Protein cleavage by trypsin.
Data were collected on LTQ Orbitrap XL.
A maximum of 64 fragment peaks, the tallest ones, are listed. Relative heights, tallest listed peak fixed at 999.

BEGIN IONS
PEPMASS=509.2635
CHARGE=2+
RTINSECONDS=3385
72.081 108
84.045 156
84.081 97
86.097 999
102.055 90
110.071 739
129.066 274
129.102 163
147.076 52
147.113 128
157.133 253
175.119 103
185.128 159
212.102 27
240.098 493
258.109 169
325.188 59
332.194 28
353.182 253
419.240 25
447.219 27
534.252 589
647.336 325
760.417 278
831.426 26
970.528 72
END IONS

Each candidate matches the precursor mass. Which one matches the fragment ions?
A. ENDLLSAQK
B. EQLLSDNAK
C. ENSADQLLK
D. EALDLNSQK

EQLLSDNAK, option B.

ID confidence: 0.99
Explained peaks: {"y1": 147.11, "y3": 332.19, "y4": 447.22, "y5": 534.25, "y6": 647.34, "y7": 760.42, "b2": 258.11, "y1-18": 129.10, "b2-18": 240.10, "b3-18": 353.18, "a1": 102.06, "imm E-18": 84.05, "imm K-17": 84.08, "imm L/I": 86.10}